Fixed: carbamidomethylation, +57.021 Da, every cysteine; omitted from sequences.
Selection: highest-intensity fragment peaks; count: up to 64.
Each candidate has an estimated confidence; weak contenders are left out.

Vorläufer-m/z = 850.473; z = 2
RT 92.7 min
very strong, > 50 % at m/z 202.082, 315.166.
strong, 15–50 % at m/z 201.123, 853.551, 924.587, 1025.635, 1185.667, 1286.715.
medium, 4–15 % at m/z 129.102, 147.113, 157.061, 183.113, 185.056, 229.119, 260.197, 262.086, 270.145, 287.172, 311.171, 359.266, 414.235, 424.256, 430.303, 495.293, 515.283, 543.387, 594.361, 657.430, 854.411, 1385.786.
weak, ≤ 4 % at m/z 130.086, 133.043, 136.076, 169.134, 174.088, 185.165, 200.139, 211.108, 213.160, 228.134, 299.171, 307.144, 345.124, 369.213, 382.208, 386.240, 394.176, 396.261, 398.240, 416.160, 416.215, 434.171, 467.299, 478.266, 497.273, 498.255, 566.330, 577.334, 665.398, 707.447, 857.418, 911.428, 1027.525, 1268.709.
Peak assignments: y1-H2O (129.102) | y1-NH3 (130.086) | immonium C(cam) (133.043) | y1 (147.113) | a2 (174.088) | int(VT-H2O) (183.113) | b2-NH3 (185.056) | int(IV-CO) (185.165) | int(NI-CO) (200.139) | int(VT) (201.123) | b2 (202.082) | int(IV) (213.160) | int(NI) (228.134) | y2 (260.197) | int(TC) (262.086) | int(TAP) (270.145) | a3 (287.172) | int(NIA) (299.171) | int(PVN) (311.171) | b3 (315.166) | y3 (359.266) | int(TAPV) (369.213) | int(APVN) (382.208) | a4 (386.240) | int(VNIA) (398.240) | b4 (414.235) | int(PVNI) (424.256) | y4 (430.303) | int(TCTA) (434.171) | int(PVNIA) (495.293) | b5-H2O (497.273) | b5-NH3 (498.255) | b5 (515.283) | y5 (543.387) | int(PVNIAV) (594.361) | y6 (657.430) | y8 (853.551) | y9 (924.587) | y10 (1025.635) | y11 (1185.667) | y12-H2O (1268.709) | y12 (1286.715) | y13 (1385.786)
Possible identities:
1. SNIVTCTAPVNIAVIK	99%
PTMs: only the fixed ones
Formula: C74H130N20O23S
Backbone bonds with an ion: 13 of 15
Species: Dicentrarchus labrax
Order not shown by the fragments: S1-N2, P9-V10

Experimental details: The sample under study is from Dicentrarchus labrax. Sample conditions: material: liver; time: 85 days of feeding. Protease: trypsin. Note that the instrument was Q Exactive.